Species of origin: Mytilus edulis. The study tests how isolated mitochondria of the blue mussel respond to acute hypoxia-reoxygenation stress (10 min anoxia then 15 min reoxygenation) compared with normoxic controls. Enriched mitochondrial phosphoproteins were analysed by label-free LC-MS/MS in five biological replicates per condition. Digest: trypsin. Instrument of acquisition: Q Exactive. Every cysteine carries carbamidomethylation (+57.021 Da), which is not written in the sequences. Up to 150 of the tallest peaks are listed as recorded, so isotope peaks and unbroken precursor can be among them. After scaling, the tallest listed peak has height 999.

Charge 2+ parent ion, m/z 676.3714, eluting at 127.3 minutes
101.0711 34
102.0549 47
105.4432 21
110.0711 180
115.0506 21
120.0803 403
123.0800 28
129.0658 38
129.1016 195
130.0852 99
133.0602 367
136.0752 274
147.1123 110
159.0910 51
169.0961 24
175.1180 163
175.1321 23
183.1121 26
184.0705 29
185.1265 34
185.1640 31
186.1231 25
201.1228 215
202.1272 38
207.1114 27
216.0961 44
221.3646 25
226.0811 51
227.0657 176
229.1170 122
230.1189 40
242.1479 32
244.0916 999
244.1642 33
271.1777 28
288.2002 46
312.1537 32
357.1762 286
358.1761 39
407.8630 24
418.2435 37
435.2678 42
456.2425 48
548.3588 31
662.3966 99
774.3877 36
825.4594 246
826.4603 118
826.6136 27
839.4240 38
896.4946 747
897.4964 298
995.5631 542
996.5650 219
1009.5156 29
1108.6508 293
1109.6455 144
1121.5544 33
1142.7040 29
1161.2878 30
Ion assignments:
175.1180 → y1
288.2002 → y2
435.2678 → y3
548.3588 → y4
662.3966 → y5
825.4594 → y6
896.4946 → y7
995.5631 → y8
1108.6508 → y9
244.0916 → b2
357.1762 → b3
456.2425 → b4
271.1777 → y2-NH3
418.2435 → y3-NH3
226.0811 → b2-H2O
227.0657 → b2-NH3
216.0961 → a2
242.1479 → QL internal
101.0711 → Q immonium
120.0803 → F immonium
136.0752 → Y immonium
358.1761 → b3 13C
826.4603 → y6 13C
897.4964 → y7 13C
996.5650 → y8 13C
1109.6455 → y9 13C
Top hit: DQLVAYNIFLR
Probability correct: 0.99
Could also be: n/a
Modified residues: none
Theoretical neutral mass: 1350.7296 Da
Error: -1.0 ppm
Backbone bonds with an ion: 9 of 10
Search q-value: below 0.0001